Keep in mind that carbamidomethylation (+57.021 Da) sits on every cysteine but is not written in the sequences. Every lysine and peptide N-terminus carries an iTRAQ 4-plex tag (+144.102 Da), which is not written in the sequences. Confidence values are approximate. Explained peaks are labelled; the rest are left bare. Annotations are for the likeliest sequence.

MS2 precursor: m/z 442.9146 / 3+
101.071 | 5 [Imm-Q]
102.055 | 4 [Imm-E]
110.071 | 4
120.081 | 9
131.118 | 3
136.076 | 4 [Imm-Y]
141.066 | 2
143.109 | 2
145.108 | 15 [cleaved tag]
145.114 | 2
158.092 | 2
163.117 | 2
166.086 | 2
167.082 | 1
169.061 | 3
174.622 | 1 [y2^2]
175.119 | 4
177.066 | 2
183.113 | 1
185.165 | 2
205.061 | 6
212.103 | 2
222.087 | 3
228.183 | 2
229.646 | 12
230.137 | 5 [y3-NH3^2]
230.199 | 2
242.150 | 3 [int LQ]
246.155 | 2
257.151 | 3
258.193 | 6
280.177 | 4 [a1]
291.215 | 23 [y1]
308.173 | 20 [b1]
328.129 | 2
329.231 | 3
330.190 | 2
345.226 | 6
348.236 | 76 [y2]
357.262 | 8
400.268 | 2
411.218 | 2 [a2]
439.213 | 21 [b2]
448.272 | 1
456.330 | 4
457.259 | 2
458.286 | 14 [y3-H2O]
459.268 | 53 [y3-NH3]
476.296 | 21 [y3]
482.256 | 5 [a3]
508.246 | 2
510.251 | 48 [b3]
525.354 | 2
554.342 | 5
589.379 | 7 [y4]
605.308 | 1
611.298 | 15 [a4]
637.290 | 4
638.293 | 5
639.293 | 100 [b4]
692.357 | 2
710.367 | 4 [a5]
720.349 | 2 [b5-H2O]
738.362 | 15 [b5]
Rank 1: YMAEVLQGK [0.99]
Modifications: only the fixed ones | Chemical formula: C54[13C]6H99N13[15N]2O16S | Precursor mass error: -2.8 ppm | Intensity explained: 78% | Cleavages seen: 8 of 8 | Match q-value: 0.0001 | Order taken from the database: none

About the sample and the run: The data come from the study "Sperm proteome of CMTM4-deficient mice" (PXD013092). Sample from Mus musculus. Conditions of this sample: material: sperm; itraq mix: Cmtm4 knockout and wild type. The proteins had been digested by trypsin. The measurements were made on Q Exactive.